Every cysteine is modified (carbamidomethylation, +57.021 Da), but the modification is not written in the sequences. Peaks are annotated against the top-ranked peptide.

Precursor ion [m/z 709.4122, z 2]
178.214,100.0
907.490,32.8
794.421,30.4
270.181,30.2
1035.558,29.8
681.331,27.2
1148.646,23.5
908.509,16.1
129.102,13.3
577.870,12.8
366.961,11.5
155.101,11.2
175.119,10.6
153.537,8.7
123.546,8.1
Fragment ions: 175.119 -> y1 +R, 681.331 -> y5, 794.421 -> y6 +I, 907.490 -> y7 +L, 1035.558 -> y8 +Q, 1148.646 -> y9 +L, 270.181 -> b3 +GLV
Best hit: GLVLQLIQSYQR
Assignment confidence: very high, 99%
Could also be: none close
Chemical formula: C64H108N18O18 | Calculated monoisotopic mass: 1416.8089 Da | Explained intensity: 50% | Protein's organism: Homo sapiens | Residues the ladder does not order: G1-V3, Q8-Q11

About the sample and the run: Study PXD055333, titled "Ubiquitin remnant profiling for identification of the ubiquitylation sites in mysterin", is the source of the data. The sample was prepared from Homo sapiens. Conditions of this sample: strain: HEK293T; material: cells; genotype: mysterin RING finger mutant (H4014N) overexpression; extract: K-ε-GG ubiquitin remnant peptide enrichment. Digestion: trypsin. Spectra were acquired by HCD fragmentation; the instrument was Orbitrap Fusion Lumos.